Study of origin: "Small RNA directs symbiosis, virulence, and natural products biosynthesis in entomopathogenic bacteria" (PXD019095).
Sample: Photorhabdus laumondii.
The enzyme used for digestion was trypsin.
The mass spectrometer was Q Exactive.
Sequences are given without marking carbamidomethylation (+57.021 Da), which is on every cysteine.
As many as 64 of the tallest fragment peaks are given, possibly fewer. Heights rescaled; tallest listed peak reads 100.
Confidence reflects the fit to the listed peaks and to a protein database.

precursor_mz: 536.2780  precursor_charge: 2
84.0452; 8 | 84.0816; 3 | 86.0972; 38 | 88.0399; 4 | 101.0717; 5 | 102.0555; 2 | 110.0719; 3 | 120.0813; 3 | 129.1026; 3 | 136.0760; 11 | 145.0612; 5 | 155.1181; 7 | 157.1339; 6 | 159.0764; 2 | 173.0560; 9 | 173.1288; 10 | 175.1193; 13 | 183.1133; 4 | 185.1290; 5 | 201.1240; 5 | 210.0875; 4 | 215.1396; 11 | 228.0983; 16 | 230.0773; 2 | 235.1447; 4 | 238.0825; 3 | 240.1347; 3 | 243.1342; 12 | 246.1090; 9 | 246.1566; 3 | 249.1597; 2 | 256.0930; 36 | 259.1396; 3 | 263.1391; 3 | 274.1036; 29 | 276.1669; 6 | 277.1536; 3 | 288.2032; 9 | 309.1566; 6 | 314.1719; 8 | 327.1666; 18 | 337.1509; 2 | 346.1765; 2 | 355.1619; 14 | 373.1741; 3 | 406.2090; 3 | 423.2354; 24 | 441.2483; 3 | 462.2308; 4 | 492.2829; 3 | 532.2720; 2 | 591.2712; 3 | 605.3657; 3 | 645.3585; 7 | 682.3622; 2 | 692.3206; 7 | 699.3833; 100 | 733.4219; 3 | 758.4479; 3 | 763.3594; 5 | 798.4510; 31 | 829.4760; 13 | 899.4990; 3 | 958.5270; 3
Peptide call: DGTVYLFTR
Assignment confidence: 99%
Mods: none
Calculated monoisotopic mass: 1070.5397 Da
Error: +1.7 ppm
Protein: Outer membrane protein assembly factor BamB (bamB, A0A6L9JJL6)
Location: 382-390
Species: Photorhabdus laumondii
Peaks accounted for: L/I immonium (86.0972), a1+ (88.0399), F immonium (120.0813), Y immonium (136.0760), a2+ (145.0612), int(GT) (159.0764), b2+ (173.0560), int(TV-CO) (173.1288), y1+ (175.1193), int(TV-H2O) (183.1133), int(TV) (201.1240), int(VY-CO) (235.1447), a3+ (246.1090), int(YL-CO) (249.1597), b3-H2O+ (256.0930), y2-NH3+ (259.1396), int(VY) (263.1391), b3+ (274.1036), y2+ (276.1669), int(YL) (277.1536), b4-H2O+ (355.1619), b4+ (373.1741), y3-NH3+ (406.2090), y3+ (423.2354), y7-H2O++ (441.2483), y5-NH3+ (682.3622), y5+ (699.3833), y6+ (798.4510), y7+ (899.4990)
Likely interfering peptide: IEAIIEDIR/2 at m/z 536.31, with b2+ (243.1342), y2+ (288.2032), b3+ (314.1719), y4+ (532.2720), y5+ (645.3585), y6+ (758.4479), y7+ (829.4760), y8+ (958.5270)